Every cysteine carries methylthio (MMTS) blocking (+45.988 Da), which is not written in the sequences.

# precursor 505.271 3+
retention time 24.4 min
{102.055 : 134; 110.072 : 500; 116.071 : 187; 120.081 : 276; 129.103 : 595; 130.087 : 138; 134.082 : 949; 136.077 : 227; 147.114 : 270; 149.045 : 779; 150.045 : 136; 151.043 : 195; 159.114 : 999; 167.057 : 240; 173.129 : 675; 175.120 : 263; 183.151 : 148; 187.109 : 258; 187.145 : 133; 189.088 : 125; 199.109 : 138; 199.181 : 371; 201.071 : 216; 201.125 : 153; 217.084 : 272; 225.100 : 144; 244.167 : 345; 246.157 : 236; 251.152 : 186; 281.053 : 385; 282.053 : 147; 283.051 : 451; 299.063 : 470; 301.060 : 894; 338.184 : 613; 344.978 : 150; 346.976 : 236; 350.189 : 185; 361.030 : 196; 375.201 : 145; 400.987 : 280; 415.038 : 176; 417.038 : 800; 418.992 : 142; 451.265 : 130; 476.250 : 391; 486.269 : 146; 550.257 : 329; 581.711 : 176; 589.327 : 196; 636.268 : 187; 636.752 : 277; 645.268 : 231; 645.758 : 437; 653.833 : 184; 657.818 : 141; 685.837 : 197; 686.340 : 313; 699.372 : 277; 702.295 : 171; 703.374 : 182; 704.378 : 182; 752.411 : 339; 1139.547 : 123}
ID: SHILTTSANLTEAR 99%
Elemental formula: C63H108N20O23
Monoisotopic mass: 1512.7896 Da
Explained intensity: 15%
Backbone bonds with an ion: 9 of 13
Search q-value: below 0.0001
Measured neutral mass: 1512.791 Da
Order not fixed by the main ion series: S1-H2, T5-A8
Annotation:
- 102.06: Imm-E
- 110.07: Imm-H
- 175.12: y1
- 225.10: b2
- 246.16: y2
- 338.18: b3
- 375.20: y3
- 451.27: b4
- 476.25: y4
- 589.33: y5
- 703.37: y6

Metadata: The sample material stems from Saccharomyces cerevisiae. Conditions of this sample: material: mitochondria; method: Orbitrap Exploris 480, DDA positive mode. Proteolysis was carried out with trypsin.